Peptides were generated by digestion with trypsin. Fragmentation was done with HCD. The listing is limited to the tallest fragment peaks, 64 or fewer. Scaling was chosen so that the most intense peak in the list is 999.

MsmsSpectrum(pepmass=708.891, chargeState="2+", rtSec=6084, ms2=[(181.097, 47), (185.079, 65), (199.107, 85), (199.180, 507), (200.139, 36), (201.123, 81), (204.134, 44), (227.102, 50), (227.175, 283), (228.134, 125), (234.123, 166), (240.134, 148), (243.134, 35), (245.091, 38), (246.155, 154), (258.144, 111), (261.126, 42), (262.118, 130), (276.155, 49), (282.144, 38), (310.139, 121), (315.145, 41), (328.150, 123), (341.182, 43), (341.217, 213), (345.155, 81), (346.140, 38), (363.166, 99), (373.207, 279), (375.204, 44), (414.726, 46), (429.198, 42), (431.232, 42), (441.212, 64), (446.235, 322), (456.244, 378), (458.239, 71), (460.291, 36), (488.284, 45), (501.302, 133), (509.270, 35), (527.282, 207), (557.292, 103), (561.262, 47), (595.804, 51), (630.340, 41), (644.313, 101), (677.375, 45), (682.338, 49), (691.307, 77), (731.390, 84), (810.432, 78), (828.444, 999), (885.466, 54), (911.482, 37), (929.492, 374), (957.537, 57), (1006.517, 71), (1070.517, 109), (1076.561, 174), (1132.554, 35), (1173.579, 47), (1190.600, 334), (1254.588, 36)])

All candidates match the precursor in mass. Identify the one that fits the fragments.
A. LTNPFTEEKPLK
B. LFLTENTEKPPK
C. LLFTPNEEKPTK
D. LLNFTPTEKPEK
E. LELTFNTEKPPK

Result: D, LLNFTPTEKPEK.

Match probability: 99%
Matched peaks: 828.444 y7+; 199.180 a2+; 456.244 y8-H2O++; 929.492 y8+; 1190.600 y10+; 227.175 b2+; 373.207 y3+; 341.217 b3+; 1076.561 y9+; 234.123 internal NF-CO; 501.302 y4+; 262.118 internal NF; 228.134 internal LN; 328.150 internal PTE; 310.139 internal PTE-H2O; 258.144 y2-H2O+; 363.166 internal NFT; 199.107 internal TP; 731.390 y6+; 345.155 internal NFT-H2O; 810.432 y7-H2O+; 595.804 y10++; 227.102 internal PE; 682.338 internal PTEKPE; 276.155 y2+; 181.097 internal TP-H2O; 1173.579 y10-NH3+; 414.726 y7++; 488.284 b4+; 375.204 internal LNF; 429.198 internal TPTE; 630.340 y5+; 911.482 y8-H2O+; 200.139 internal LN-CO; 460.291 a4+